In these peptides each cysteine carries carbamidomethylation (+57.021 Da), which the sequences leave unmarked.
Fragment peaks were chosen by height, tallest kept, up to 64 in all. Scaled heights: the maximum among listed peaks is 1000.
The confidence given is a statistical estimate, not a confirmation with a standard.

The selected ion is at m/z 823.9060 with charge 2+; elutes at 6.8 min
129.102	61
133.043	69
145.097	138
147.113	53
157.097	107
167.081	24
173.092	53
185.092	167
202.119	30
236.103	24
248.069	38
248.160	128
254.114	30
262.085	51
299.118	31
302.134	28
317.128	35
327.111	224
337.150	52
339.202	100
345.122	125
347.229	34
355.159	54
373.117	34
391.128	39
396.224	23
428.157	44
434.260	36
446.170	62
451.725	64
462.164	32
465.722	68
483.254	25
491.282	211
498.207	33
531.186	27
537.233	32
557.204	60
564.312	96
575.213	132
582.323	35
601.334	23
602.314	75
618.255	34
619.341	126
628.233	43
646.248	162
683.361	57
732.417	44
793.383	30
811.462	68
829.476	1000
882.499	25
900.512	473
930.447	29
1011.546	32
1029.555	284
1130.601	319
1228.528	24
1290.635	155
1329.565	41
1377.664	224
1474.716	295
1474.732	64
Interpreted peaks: 147.113 = y1+ +K | 248.160 = y2+ +T | 347.229 = y3+ +V | 434.260 = y4+ +S | 491.282 = y5+ +G | 619.341 = y6+ +Q | 732.417 = y7+ +L | 829.476 = y8+ +P | 900.512 = y9+ +A | 1029.555 = y10+ +E | 1130.601 = y11+ +T | 1290.635 = y12+ +C | 1377.664 = y13+ +S | 1474.716 = y14+ +P | 173.092 = b2+ +TA | 618.255 = b6+ | 129.102 = y1-H2O+ | 601.334 = y6-H2O+ | 602.314 = y6-NH3+ | 811.462 = y8-H2O+ | 882.499 = y9-H2O+ | 1011.546 = y10-H2O+ | 145.097 = a2+ | 157.097 = internal PS-CO | 167.081 = internal PS-H2O | 185.092 = internal PS | 248.069 = internal SC | 262.085 = internal CT | 302.134 = internal TEA | 327.111 = internal PSC-H2O | 339.202 = internal PLQ | 345.122 = internal PSC | 373.117 = internal CTE-H2O | 391.128 = internal CTE | 396.224 = internal PLQG | 446.170 = internal PSCT | 462.164 = internal CTEA | 483.254 = internal PLQGS | 575.213 = internal PSCTE | 582.323 = internal PLQGSV | 646.248 = internal PSCTEA | 133.043 = Imm-C(cam)
Proposed peptide: TAPSCTEAPLQGSVTK (99%)
Modifications: only the fixed ones
Molecular formula: C68H115N19O26S
Monoisotopic mass: 1645.7981 Da
Precursor error: -0.4 ppm
Matched intensity: 85%
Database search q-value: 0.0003
Precursor neutral mass: 1645.797 Da
Order not shown by the fragments: T1-A2

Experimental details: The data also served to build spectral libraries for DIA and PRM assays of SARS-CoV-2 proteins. Proteolytic enzyme: trypsin. Spectrometer: Orbitrap Fusion Lumos.